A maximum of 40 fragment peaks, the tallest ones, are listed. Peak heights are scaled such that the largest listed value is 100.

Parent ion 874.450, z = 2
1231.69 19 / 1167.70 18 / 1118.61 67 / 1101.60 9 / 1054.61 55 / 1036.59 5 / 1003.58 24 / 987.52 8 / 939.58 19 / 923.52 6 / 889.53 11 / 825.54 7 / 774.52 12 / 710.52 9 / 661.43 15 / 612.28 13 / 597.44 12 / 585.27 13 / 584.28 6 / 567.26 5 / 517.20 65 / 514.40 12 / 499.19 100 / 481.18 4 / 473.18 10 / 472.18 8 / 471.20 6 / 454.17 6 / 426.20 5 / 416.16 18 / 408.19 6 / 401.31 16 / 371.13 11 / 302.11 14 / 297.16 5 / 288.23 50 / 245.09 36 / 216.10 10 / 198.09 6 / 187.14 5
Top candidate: GTC(+57.02)PTIWQTILTGSGR
Posterior probability: 0.40
Close rivals: VEEEVVNFSRGGGRGR - 0.10
More than one sequence is compatible with the scan.
Fragment matches, taking the likeliest candidate: 1118.61 (y10), 1231.69 (y11), 416.16 (b4), 517.20 (b5), 499.19 (b5-H2O), 612.28 (b6-H2O)

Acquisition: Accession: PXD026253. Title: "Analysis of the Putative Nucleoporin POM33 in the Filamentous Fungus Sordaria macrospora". organism=Sordaria macrospora. Mycelium grown 3 d in liquid BMM; anti-TagRFP-T immunoprecipitation on Protein G Dynabeads; SDS-PAGE, lanes cut into 4 pieces, tryptic in-gel digestion, C18 StageTips; nanoLC C18 94 min gradient, Q Exactive HF, top10 HCD DDA; MaxQuant LFQ. Sample details: material: mycelium; medium: biomalt maize medium (BMM), liquid; time: 3 days growth; extract: anti-TagRFP-T pulldown, in-gel tryptic digest. Protease for the digest: trypsin. The instrument in this experiment was Q Exactive HF. Where isotope peaks gave a fragment's charge, it was converted to its singly charged m/z.